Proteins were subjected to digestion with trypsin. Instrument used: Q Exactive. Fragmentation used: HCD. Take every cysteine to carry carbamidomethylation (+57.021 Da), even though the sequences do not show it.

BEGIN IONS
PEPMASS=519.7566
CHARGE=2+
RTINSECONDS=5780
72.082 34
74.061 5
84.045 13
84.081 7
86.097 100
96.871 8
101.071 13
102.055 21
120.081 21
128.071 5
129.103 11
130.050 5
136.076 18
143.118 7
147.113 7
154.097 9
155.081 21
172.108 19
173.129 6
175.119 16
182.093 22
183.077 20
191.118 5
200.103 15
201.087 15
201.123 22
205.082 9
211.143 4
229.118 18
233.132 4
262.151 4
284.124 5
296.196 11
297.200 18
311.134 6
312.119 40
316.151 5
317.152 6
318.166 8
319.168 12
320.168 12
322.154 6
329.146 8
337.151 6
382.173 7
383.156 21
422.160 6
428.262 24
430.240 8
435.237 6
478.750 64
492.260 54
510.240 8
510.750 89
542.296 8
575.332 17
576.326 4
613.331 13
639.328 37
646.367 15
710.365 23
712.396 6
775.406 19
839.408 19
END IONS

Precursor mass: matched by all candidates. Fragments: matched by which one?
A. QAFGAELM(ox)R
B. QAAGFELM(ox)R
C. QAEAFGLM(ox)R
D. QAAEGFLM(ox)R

Choice C (QAEAFGLM(ox)R). In terms of matched b and y ions, the counts are 6 for A, 5 for B, 10 for C and 7 for D.

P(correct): 99%
Peak identities:
| m/z | ion |
|---|---|
| 175.119 | y1 |
| 322.154 | y2 |
| 435.237 | y3 |
| 492.260 | y4 |
| 639.328 | y5 |
| 320.168 | y5++ |
| 710.365 | y6 |
| 839.408 | y7 |
| 200.103 | b2 |
| 329.146 | b3 |
| 428.262 | y4-CH4SO |
| 575.332 | y5-CH4SO |
| 646.367 | y6-CH4SO |
| 775.406 | y7-CH4SO |
| 182.093 | b2-H2O |
| 183.077 | b2-NH3 |
| 311.134 | b3-H2O |
| 312.119 | b3-NH3 |
| 382.173 | b4-H2O |
| 383.156 | b4-NH3 |
| 101.071 | a1 |
| 172.108 | a2 |
| 510.750 | p-H2O++ |
| 201.087 | AE internal |
| 84.045 | imm(E-H2O) |
| 86.097 | imm(L/I) |
| 102.055 | imm(E) |
| 120.081 | imm(F) |